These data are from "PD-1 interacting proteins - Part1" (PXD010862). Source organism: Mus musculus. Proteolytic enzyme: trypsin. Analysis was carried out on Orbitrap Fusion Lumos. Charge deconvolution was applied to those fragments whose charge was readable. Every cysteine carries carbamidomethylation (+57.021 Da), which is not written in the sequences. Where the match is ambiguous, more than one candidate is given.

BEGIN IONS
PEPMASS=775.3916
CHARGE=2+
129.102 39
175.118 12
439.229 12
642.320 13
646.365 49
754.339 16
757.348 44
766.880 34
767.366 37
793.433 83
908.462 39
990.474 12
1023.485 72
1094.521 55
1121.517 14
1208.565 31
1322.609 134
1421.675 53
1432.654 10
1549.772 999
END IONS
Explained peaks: {"p": 1549.772, "y11": 1322.609, "y6": 793.433, "y8": 1023.485, "y9": 1094.521, "y12": 1421.675, "y5": 646.365, "b7": 757.348, "y7": 908.462, "p-NH3^2": 766.880, "y10": 1208.565, "b6": 642.320, "b4-NH3": 439.229, "y1": 175.118}
Match: KVNNADDFPNLFR (confidence 99%)
Theoretical neutral mass: 1548.7685 Da
Precursor mass error: +0.1 ppm
Explained intensity: 93%
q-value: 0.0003
Protein: Acetyl-CoA carboxylase 1 (Acaca, Q5SWU9)
Organism: Mus musculus
Residues whose order the peaks leave open: P9-F12